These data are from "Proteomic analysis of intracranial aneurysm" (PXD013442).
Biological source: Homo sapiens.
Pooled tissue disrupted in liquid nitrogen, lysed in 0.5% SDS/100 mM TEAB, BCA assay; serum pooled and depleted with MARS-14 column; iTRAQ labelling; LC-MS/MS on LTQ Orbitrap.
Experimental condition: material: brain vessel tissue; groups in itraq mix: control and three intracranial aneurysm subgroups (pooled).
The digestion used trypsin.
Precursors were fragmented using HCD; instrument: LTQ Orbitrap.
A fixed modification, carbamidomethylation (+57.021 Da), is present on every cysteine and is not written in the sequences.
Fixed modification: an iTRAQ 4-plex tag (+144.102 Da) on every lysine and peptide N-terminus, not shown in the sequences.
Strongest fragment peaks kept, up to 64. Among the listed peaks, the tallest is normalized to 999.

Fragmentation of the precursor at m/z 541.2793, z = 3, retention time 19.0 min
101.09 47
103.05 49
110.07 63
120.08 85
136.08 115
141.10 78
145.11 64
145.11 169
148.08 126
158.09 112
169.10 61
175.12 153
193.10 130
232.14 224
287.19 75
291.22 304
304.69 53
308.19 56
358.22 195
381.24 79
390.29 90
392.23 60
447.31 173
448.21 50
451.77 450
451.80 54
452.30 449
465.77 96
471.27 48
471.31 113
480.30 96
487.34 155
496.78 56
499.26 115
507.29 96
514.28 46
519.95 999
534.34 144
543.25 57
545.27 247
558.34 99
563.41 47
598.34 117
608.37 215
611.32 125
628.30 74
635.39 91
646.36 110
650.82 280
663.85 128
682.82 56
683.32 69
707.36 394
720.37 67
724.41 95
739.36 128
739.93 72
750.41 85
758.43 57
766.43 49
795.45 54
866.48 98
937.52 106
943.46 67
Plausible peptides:
#1 LSNRPAFM[+15.9949]PSEGR, probability 0.99
Mods: oxidation on M8
Molecular formula: C66[13C]3H112N21[15N]O21S
Monoisotopic mass: 1620.8164 Da
Explained intensity: 33%
Precursor neutral mass: 1620.816 Da
Interpreted peaks:
101.09 47 unknown
103.05 49 unknown
110.07 63 unknown
120.08 85 imm(F)
136.08 115 unknown
141.10 78 unknown
145.11 64 unknown
145.11 169 unknown
148.08 126 unknown
158.09 112 y(1)-NH3
169.10 61 unknown
175.12 153 y(1)
193.10 130 unknown
232.14 224 y(2)
287.19 75 unknown
291.22 304 unknown
304.69 53 unknown
308.19 56 b(4)++
358.22 195 unknown
381.24 79 unknown
390.29 90 unknown
392.23 60 b(6)++
447.31 173 unknown
448.21 50 y(4)
451.77 450 unknown
451.80 54 unknown
452.30 449 unknown
465.77 96 b(7)++
471.27 48 unknown
471.31 113 unknown
480.30 96 unknown
487.34 155 unknown
496.78 56 unknown
499.26 115 unknown
507.29 96 unknown
514.28 46 unknown
519.95 999 p-CH4SO+++
534.34 144 unknown
543.25 57 unknown
545.27 247 y(5)
558.34 99 unknown
563.41 47 unknown
598.34 117 b(4)-NH3
608.37 215 unknown
611.32 125 unknown
628.30 74 y(6)-CH4SO
635.39 91 unknown
646.36 110 unknown
650.82 280 y(12)-CH4SO++
663.85 128 unknown
682.82 56 y(12)++
683.32 69 y(12)++ isotope
707.36 394 unknown
720.37 67 unknown
724.41 95 unknown
739.36 128 unknown
739.93 72 unknown
750.41 85 unknown
758.43 57 unknown
766.43 49 b(6)-NH3
795.45 54 unknown
866.48 98 unknown
937.52 106 unknown
943.46 67 y(9)-CH4SO